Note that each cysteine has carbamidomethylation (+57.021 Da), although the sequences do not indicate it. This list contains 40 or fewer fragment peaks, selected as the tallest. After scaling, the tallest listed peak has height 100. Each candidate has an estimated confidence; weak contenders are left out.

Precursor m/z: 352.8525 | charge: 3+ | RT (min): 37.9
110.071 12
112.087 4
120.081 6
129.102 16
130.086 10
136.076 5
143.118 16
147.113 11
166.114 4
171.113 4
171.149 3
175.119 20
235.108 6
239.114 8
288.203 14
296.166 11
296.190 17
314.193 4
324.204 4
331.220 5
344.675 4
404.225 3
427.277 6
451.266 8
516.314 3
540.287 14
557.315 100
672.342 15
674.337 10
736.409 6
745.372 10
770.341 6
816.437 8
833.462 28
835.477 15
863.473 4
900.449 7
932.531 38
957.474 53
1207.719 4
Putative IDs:
1. VGIDDPERR 99%
Modified residues: none
Chemical formula: C43H73N15O16
Theoretical neutral mass: 1055.5360 Da
Precursor mass error: -0.3 ppm
Explained intensity: 51%
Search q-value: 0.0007
Observed mass: 1055.536 Da
Order taken from the database: I3-D4, P6-E7
Interpreted peaks:
175.119  y(1) +R
331.220  y(2) +R
166.114  y(2) 2+
557.315  y(4) +PE
672.342  y(5) +D
900.449  y(7) +ID
957.474  y(8) +G
314.193  y(2)-NH3
540.287  y(4)-NH3
770.341  y(6)-NH3
129.102  a(2)
143.118  int(GI-CO)
171.113  int(GI)
112.087  imm. R-NH3

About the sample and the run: The sample was digested using trypsin. Which instrument? Orbitrap Exploris 480.